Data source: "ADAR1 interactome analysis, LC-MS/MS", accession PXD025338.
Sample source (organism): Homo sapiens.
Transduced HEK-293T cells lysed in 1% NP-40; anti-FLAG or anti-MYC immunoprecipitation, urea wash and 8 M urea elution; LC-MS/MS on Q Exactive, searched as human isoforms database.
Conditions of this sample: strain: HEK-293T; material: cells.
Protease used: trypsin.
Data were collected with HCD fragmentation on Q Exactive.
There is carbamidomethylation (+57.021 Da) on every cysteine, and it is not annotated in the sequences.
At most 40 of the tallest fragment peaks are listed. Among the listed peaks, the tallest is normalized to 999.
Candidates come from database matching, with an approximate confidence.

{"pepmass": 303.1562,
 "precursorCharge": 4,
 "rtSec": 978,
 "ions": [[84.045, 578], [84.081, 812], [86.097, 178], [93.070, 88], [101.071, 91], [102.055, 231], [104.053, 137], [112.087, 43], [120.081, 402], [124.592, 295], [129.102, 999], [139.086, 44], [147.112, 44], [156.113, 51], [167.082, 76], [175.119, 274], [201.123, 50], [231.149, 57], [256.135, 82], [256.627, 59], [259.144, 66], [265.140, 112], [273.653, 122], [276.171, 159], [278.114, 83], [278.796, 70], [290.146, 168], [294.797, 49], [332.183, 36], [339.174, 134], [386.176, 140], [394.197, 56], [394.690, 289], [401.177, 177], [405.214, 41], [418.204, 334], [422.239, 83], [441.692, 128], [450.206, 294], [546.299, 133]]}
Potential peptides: {"KFEQMKQDR": 0.99}
Modified residues: none; Monoisotopic mass: 1208.5972 Da; Mass error: -1.2 ppm; Source protein: Polyadenylate-binding protein 1 (PABPC1, P11940); Species: Homo sapiens; Residues whose order the peaks leave open: K1-F2
Ions assigned: Imm-E-H2O (84.045); Imm-K-NH3 (84.081); Imm-Q (101.071); Imm-E (102.055); Imm-M (104.053); Imm-R-NH3 (112.087); Imm-F (120.081); y1+ (175.119); b2-NH3+ (259.144); y4-NH3++ (265.140); y4++ (273.653); b2+ (276.171); y2+ (290.146); y5++ (339.174); y6-H2O++ (394.197); y6-NH3++ (394.690); y3-NH3+ (401.177); b3+ (405.214); y3+ (418.204); y4+ (546.299)